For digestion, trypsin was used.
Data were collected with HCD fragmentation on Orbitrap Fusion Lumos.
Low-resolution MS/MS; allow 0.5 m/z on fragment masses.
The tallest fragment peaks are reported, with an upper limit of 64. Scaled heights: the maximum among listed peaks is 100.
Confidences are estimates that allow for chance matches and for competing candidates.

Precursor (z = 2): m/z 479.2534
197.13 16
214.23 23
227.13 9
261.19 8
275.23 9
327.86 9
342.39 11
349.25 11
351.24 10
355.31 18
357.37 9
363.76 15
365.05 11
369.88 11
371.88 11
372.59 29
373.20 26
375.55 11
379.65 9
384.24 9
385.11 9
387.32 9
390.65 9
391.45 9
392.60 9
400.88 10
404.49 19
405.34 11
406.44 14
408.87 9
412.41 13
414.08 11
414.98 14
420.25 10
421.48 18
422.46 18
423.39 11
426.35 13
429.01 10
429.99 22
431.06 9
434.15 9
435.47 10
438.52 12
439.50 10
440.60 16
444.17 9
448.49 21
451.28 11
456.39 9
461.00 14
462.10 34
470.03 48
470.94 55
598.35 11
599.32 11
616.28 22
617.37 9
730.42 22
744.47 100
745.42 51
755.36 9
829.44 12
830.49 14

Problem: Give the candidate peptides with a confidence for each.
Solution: VNPEQDKK, probability 0.95

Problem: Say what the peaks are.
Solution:
- b2-NH3, 197.13
- b2, 214.23
- y2, 275.23
- y7(2+), 429.99
- precursor-H2O(2+), 470.03
- y6, 744.47
- y6 isotope, 745.42